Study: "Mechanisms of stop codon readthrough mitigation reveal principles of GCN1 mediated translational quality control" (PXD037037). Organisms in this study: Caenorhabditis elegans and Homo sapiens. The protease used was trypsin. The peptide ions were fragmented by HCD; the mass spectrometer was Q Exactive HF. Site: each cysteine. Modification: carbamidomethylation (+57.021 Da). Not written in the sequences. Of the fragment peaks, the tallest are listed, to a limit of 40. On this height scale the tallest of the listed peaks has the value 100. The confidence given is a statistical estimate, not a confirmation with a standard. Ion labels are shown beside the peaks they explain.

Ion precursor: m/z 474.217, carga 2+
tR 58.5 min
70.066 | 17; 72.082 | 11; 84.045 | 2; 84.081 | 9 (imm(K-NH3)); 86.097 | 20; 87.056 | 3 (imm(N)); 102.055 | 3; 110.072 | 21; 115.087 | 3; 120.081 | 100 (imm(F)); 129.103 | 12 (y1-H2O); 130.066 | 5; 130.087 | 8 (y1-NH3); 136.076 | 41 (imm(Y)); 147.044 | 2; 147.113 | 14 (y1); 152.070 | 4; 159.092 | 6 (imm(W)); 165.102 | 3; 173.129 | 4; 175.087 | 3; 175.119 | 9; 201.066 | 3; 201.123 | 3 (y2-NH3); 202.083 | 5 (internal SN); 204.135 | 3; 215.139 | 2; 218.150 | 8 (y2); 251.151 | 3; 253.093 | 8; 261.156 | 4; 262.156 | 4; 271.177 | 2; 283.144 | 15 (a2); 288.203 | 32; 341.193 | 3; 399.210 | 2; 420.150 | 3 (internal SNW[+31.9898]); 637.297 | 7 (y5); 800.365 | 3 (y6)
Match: FYSNW[+31.9898]AK
Posterior probability: 70%
Alternative assignments: another sequence or form [30%]